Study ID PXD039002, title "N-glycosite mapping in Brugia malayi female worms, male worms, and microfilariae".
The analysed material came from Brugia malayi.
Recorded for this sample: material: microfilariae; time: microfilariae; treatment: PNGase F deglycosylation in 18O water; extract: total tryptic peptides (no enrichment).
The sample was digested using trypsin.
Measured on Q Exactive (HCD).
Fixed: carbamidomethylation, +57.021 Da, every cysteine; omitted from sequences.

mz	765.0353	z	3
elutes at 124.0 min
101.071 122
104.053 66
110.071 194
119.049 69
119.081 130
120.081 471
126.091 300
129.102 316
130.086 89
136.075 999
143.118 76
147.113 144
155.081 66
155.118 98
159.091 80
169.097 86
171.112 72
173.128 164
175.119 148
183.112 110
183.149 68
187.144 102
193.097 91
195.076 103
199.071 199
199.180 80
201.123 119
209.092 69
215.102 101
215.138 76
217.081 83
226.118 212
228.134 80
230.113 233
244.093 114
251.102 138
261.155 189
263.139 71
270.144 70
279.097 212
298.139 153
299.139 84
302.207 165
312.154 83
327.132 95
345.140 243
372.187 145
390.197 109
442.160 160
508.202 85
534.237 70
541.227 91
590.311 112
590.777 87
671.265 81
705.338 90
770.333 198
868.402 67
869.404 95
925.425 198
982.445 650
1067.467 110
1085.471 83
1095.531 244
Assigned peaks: y1 +K 147.11 | y2 +N 261.16 | y3 +E 390.20 | y5 +SI 590.31 | y6 +D 705.34 | y7 +Y 868.40 | y8 +G 925.43 | y9 +G 982.45 | y10 +I 1095.53 | b2 +TQ 230.11 | b3 +D 345.14 | b4 +Y 508.20 | b5 +Y 671.27 | b6 +V 770.33 | b7 +V 869.40 | b9 +DT 1085.47 | y1-H2O 129.10 | y1-NH3 130.09 | y3-H2O 372.19 | b3-H2O 327.13 | b9-H2O 1067.47 | int(IG-CO) 143.12 | int(IG) 171.11 | int(SI-CO) 173.13 | int(SI-H2O) 183.11 | int(TL-CO) 187.14 | int(DT-H2O) 199.07 | int(SI) 201.12 | int(VD) 215.10 | int(TL) 215.14 | int(DT) 217.08 | int(IGG) 228.13 | int(QD) 244.09 | int(DY-CO) 251.10 | int(YV) 263.14 | int(DY) 279.10 | int(DYY) 442.16 | int(DYYV) 541.23 | imm Q 101.07 | imm Y 136.08
Sequences that fit:
#1 TQDYYVVDTLIGGYDSIENK, 99%
Mods: none; Molecular formula: C102H153N23O37; Calculated mass: 2292.0798 Da; Share of listed intensity explained: 69%; Cleavages seen: 16 of 19; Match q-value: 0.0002; Protein's organism: Brugia malayi; Measured neutral mass: 2292.084 Da; Residues the ladder does not order: T1-Q2, D8-T9, S16-I17